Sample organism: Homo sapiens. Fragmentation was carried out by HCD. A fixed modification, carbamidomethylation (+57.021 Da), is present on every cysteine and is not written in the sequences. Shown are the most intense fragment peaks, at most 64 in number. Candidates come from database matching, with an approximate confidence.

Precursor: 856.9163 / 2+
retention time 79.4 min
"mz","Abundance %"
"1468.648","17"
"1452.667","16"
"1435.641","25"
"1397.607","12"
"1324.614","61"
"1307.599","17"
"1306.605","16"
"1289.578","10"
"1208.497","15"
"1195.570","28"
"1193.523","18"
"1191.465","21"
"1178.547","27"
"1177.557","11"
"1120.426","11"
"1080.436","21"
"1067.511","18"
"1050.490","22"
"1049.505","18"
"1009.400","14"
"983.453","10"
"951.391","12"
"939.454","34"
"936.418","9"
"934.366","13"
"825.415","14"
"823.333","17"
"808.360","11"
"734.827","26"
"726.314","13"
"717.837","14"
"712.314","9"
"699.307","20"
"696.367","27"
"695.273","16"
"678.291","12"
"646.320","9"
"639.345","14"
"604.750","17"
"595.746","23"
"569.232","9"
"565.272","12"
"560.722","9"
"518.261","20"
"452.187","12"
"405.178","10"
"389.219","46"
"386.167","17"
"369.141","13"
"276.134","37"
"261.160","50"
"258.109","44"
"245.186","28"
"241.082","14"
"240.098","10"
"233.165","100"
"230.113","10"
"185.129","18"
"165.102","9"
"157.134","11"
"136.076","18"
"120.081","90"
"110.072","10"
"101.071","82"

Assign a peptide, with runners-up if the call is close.
* LFQEQQNEGHGEALL 0.99

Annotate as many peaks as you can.
245.186 [y2+] | 639.345 [y6+] | 696.367 [y7+] | 825.415 [y8+] | 939.454 [y9+] | 1067.511 [y10+] | 1195.570 [y11+] | 1324.614 [y12+] | 1452.667 [y13+] | 261.160 [b2+] | 389.219 [b3+] | 518.261 [b4+] | 646.320 [b5+] | 1397.607 [b12+] | 699.307 [b12++] | 1468.648 [b13+] | 734.827 [b13++] | 1049.505 [y10-H2O+] | 1050.490 [y10-NH3+] | 1177.557 [y11-H2O+] | 1178.547 [y11-NH3+] | 1306.605 [y12-H2O+] | 1435.641 [y13-NH3+] | 717.837 [y13-H2O++] | 1193.523 [b10-H2O+] | 726.314 [b13-NH3++] | 233.165 [a2+] | 157.134 [int AL-CO] | 185.129 [int AL] | 230.113 [int QE-CO] | 240.098 [int QE-H2O] | 258.109 [int QE] | 276.134 [int FQ] | 386.167 [int QEQ] | 405.178 [int FQE] | 101.071 [immonium Q] | 110.072 [immonium H] | 120.081 [immonium F] | 1307.599 [y12-H2O+ M+1]